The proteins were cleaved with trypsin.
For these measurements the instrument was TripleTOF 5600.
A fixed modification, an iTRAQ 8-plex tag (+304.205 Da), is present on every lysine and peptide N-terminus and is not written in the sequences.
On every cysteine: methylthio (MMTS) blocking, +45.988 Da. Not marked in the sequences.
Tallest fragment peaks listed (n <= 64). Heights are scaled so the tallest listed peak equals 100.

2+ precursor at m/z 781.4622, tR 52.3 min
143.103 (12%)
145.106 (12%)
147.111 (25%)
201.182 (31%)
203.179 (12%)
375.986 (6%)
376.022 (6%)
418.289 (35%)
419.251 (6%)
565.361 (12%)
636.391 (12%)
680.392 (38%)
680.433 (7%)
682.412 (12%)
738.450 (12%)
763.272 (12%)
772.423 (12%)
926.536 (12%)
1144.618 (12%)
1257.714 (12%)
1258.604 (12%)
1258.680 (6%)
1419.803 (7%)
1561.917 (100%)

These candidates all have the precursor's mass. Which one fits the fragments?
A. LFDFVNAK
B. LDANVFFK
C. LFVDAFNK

It is A, LFDFVNAK. Matched b and y fragment ions: 6 for A, 2 for B and 3 for C.

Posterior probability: 90%
Labelled peaks: 636.39 (y3) | 1144.62 (y7) | 418.29 (b1) | 565.36 (b2) | 680.39 (b3) | 926.54 (b5)